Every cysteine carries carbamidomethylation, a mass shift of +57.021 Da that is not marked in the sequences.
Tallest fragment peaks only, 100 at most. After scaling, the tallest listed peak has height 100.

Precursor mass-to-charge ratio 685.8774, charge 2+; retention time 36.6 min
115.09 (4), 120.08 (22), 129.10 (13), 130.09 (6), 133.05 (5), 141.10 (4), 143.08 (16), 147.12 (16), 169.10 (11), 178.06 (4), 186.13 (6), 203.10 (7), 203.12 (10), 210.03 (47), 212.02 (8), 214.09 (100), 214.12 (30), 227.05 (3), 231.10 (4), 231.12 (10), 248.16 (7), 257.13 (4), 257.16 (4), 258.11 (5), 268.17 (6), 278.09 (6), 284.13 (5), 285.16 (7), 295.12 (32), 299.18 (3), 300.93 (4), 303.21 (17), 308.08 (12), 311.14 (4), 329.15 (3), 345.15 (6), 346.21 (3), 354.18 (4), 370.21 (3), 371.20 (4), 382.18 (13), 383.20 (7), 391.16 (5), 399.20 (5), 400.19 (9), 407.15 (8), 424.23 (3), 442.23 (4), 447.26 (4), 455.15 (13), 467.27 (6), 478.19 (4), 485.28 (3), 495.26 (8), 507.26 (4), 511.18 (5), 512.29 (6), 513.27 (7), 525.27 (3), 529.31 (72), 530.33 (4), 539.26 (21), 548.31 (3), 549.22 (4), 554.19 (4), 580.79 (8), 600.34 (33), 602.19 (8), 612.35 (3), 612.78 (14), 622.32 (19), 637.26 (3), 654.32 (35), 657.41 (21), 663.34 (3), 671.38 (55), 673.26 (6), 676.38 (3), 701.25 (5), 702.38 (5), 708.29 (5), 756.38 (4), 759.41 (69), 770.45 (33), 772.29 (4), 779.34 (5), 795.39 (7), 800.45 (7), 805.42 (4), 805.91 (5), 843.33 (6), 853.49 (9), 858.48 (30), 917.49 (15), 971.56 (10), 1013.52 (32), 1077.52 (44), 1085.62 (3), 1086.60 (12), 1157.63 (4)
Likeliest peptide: AAAAN[Deamidated]IVPNTTGAAK [firm]
Error: +14.7 ppm | Backbone bonds with an ion: 10 of 14 | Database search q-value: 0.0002 | Neutral mass: 1369.740 Da | Order not fixed by the main ion series: P8-N9, G12-A14
Peak labels: y1 (147.12); y4 (346.21); y5 (447.26); y6 (548.31); y8 (759.41); y9 (858.48); y10 (971.56); y11 (1086.60); y12 (1157.63); b2 (143.08); b3 (214.12); b4 (285.16); b5 (400.19); b6 (513.27); b7 (612.35); y1-18 (129.10); y1-17 (130.09); y8-18^2+ (371.20); b5-18 (382.18); b6-18 (495.26); a2 (115.09); a3 (186.13); a4 (257.16); a6 (485.28); internal-AAN[Deamidated] (258.11); internal-AAAN[Deamidated] (329.15)

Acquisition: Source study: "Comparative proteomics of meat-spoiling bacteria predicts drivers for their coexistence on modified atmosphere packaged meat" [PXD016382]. Sample conditions: material: bacterial cells; medium: meat simulation medium; time: exponential growth phase. Protease: trypsin. Instrument: Q Exactive HF-X (fragmentation by HCD).